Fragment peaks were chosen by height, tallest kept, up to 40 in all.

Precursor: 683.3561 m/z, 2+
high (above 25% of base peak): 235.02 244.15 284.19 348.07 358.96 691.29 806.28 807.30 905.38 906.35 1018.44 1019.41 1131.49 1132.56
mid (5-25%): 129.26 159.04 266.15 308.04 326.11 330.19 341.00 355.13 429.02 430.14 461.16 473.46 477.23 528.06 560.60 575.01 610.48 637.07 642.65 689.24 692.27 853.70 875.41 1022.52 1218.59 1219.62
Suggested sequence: M[+15.9949]SLLVDLTNTSR
How sure: 99%
Share of listed intensity explained: 57%; Precursor neutral mass: 1364.698 Da
Fragment assignments:
  235.02 b2
  330.19 b3-18
  348.07 b3
  461.16 b4
  477.23 y4
  691.29 y6
  692.27 y6 isotope
  806.28 y7
  807.30 y7 isotope
  905.38 y8
  906.35 y8 isotope
  1018.44 y9
  1019.41 y9 isotope
  1131.49 y10
  1218.59 y11

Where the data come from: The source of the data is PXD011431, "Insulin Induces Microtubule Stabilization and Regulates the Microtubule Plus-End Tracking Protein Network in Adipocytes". The study's record names Rattus norvegicus and Mus musculus. The fragment scans are low resolution (about ±0.5 m/z).